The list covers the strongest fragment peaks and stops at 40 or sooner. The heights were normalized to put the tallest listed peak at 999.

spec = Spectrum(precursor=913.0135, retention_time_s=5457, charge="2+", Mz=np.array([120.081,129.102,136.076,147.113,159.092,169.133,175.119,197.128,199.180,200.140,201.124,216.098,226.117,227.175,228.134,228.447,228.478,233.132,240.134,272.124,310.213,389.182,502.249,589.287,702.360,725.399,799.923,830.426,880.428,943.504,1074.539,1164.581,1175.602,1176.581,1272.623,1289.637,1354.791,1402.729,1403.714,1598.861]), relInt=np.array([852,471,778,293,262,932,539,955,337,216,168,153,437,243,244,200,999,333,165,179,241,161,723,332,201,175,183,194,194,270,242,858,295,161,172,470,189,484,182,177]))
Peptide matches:
1) LLPVINTMLQLSPEEK | 0.99
Monoisotopic mass: 1824.0067 Da; Share of listed intensity explained: 36%; Bond coverage: 11 of 15; Measured neutral mass: 1824.012 Da; Residues the ladder does not order: P3-V4, P13-E15
Interpreted peaks: 129.102 y1-H2O, 147.113 y1, 199.180 a2, 227.175 b2, 310.213 int. LPV, 502.249 y4, 589.287 y5, 702.360 y6, 799.923 y14++, 830.426 y7, 943.504 y8, 1074.539 y9, 1175.602 y10, 1272.623 y11-NH3, 1289.637 y11, 1402.729 y12, 1598.861 y14

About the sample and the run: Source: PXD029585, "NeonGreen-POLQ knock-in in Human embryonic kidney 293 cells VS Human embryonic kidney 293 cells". Sample organism: Homo sapiens. The sample: strain: HEK-293T; material: nuclear extract; extract: mNeonGreen-Trap immunoprecipitation. The digest was prepared with trypsin. Peptides were fragmented with HCD and the spectra were recorded on Orbitrap Exploris 480.